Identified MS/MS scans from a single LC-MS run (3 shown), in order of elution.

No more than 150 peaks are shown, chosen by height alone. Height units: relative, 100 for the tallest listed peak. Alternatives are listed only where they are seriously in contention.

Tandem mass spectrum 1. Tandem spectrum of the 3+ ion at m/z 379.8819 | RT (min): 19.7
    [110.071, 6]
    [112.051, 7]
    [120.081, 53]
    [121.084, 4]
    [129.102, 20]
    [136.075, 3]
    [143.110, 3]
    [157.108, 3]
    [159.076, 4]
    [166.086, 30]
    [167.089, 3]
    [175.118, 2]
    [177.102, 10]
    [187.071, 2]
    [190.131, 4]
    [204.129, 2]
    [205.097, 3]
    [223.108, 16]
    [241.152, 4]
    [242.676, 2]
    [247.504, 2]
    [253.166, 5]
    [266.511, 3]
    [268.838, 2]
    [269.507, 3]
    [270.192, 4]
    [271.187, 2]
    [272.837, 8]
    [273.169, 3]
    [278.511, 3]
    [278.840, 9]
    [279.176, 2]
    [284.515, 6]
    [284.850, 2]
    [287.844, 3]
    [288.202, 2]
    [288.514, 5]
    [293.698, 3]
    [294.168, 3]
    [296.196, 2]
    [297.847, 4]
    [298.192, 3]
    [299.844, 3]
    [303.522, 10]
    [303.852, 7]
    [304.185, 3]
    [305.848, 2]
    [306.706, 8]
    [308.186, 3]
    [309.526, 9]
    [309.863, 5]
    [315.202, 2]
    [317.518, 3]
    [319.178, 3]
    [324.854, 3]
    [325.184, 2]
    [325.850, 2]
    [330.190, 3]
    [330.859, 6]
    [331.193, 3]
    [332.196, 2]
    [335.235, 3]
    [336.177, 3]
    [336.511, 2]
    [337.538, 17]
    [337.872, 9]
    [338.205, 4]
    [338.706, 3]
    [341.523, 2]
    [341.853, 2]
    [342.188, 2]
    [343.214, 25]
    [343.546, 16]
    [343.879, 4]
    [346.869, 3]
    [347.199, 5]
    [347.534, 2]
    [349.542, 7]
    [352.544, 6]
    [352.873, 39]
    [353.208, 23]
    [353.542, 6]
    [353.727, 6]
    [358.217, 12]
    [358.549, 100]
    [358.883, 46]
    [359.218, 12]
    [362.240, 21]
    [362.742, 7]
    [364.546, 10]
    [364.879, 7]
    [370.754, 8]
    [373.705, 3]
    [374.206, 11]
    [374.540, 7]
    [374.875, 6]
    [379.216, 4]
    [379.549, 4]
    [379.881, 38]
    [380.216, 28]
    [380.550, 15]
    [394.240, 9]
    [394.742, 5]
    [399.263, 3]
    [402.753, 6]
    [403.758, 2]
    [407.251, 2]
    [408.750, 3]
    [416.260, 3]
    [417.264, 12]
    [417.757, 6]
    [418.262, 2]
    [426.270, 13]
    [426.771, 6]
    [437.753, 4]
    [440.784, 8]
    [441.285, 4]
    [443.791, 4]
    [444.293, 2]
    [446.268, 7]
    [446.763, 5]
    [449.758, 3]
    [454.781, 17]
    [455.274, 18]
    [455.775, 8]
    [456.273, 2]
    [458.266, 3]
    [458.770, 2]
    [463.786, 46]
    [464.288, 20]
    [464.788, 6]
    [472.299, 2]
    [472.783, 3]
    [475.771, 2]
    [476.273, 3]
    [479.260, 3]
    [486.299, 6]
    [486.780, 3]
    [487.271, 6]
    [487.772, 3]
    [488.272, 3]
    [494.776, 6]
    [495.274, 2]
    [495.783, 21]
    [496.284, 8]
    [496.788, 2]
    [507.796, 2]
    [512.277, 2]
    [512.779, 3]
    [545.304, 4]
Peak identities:
166.086: y1 +F
223.108: y2 +G
479.260: y4 +KQ
157.108: b2^2+ +RR
330.190: b5^2+ +KAM(ox)
394.240: b6^2+ +K
458.266: b7^2+ +Q
486.780: b8^2+ +G
205.097: y2-H2O
449.758: b7-NH3^2+
358.549: p-CH4SO^3+
374.206: p-NH3^3+
379.881: p^3+
120.081: F immonium
121.084: F immonium isotope
167.089: y1 isotope
358.883: p-CH4SO^3+ isotope
359.218: p-CH4SO^3+ 2nd isotope
374.540: p-NH3^3+ isotope
374.875: p-NH3^3+ 2nd isotope
380.216: p^3+ isotope
380.550: p^3+ 2nd isotope
394.742: b6^2+ isotope
458.770: b7^2+ isotope
Best match: RRKAM(ox)KQGF (confident)

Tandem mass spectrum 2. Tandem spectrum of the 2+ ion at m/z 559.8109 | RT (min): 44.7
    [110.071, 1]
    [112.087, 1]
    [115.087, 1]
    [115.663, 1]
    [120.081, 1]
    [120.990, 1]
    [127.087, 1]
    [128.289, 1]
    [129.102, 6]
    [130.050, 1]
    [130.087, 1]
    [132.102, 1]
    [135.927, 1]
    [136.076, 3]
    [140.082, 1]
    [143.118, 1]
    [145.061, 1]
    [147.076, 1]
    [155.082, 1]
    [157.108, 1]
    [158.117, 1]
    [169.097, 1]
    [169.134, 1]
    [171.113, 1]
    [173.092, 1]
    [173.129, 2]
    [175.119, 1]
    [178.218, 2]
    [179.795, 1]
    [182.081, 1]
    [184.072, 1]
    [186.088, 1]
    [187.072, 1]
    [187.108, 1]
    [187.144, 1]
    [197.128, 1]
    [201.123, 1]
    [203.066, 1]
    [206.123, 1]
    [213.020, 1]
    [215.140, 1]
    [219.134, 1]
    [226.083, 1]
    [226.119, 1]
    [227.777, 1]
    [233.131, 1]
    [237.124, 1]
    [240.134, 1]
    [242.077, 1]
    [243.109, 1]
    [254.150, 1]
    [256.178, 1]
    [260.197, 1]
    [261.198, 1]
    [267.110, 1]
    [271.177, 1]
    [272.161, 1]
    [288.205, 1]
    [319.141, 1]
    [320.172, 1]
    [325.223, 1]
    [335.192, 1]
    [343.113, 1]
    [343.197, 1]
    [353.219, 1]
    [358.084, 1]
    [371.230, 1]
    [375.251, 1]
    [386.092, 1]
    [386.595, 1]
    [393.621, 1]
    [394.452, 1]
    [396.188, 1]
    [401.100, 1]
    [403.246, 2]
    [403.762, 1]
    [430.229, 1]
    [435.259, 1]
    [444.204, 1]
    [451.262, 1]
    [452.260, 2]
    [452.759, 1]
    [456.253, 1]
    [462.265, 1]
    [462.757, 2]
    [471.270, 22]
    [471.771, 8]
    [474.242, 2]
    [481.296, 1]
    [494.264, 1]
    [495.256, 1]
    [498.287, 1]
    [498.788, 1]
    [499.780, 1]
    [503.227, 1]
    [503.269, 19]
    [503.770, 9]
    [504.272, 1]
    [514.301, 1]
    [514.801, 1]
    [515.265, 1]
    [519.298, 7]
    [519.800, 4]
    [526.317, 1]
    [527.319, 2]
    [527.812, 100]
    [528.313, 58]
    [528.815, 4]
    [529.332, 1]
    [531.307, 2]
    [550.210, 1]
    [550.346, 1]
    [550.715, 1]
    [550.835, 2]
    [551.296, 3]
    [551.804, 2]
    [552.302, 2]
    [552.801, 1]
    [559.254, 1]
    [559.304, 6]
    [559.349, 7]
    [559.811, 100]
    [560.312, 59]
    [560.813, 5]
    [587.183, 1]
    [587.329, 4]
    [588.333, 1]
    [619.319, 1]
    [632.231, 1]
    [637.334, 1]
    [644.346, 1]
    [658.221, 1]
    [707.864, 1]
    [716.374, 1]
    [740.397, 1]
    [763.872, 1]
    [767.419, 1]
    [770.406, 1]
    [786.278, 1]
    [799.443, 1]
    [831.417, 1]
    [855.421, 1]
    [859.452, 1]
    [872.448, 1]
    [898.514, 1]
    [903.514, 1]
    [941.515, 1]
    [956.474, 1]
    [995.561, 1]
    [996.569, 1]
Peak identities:
132.102: y1 +I
288.205: y2 +R
619.319: y5 +SPM(ox)
716.374: y6 +P
256.178: b2 +RV
403.246: b3 +F
587.329: b5 +PS
831.417: b7 +PM(ox)
494.264: b8^2+ +R
271.177: y2-NH3
515.265: y4-NH3
799.443: y7-CH4SO
898.514: y8-CH4SO
767.419: b7-CH4SO
375.251: a3
527.812: p-CH4SO^2+
551.296: p-NH3^2+
559.811: p^2+
112.087: R-NH3 immonium
120.081: F immonium
528.313: p-CH4SO^2+ isotope
528.815: p-CH4SO^2+ 2nd isotope
560.312: p^2+ isotope
560.813: p^2+ 2nd isotope
588.333: b5 isotope
Best match: RVFPSPM(ox)RI (fairly confident)

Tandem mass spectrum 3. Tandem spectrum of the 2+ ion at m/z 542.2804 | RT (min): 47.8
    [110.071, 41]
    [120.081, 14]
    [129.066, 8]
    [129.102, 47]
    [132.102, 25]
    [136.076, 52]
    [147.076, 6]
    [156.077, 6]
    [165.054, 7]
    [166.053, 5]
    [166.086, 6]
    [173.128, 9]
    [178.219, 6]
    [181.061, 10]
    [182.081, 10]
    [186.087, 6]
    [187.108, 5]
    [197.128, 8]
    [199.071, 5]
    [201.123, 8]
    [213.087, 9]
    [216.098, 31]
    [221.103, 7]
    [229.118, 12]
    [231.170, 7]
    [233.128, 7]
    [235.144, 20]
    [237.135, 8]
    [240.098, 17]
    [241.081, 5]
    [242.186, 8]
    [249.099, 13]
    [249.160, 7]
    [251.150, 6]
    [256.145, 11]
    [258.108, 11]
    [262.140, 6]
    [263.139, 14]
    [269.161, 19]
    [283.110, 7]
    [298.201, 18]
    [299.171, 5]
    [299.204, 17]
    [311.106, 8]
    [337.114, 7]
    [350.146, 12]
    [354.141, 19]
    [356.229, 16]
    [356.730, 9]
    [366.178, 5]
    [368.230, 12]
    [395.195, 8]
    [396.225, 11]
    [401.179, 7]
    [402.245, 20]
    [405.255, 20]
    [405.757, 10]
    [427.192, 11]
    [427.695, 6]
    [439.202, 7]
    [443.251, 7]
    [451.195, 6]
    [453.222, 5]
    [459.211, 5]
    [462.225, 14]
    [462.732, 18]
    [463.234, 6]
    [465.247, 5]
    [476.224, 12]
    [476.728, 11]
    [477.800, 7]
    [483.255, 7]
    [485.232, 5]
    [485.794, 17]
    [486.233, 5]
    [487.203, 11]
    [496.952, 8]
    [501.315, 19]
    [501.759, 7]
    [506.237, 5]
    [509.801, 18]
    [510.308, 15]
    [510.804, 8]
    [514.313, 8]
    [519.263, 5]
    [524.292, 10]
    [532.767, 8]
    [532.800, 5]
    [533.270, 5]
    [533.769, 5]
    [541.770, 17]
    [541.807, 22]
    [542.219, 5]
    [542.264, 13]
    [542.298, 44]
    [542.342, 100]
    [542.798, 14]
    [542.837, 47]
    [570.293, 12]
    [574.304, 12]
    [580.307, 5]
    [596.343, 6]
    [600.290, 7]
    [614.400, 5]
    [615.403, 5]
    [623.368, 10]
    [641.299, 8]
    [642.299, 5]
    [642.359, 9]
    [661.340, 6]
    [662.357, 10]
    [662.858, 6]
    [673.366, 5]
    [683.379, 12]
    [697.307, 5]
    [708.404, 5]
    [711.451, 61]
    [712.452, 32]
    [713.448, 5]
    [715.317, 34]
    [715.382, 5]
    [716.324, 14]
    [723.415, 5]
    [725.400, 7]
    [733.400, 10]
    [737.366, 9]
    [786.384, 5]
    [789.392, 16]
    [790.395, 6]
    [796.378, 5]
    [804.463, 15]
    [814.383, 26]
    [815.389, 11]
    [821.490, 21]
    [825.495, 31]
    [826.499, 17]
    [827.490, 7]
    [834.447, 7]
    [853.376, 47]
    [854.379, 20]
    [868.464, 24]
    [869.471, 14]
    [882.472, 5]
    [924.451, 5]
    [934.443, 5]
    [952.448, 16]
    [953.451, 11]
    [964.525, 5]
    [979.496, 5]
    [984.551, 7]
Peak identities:
132.102: y1 +I
570.293: y4 +KM(ox)Y
683.379: y5 +I
868.464: y7 +GQ
216.098: b2 +SQ
401.179: b4 +GQ
642.359: b6 +IK
789.392: b7 +M(ox)
395.195: b7^2+
952.448: b8 +Y
804.463: y7-CH4SO
979.496: y8-NH3
199.071: b2-NH3
934.443: b8-H2O
136.076: Y immonium
790.395: b7 isotope
869.471: y7 isotope
953.451: b8 isotope
Best match: SQGQIKM(ox)YI (confident)

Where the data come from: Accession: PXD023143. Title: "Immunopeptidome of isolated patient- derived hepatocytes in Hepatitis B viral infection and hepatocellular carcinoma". The sample was prepared from Homo sapiens. Recorded for this sample: extract: HLA-I bound peptides (immunoprecipitation). The peptides were not produced by a protease digestion step. Spectra from Orbitrap Fusion Lumos, fragmentation method HCD.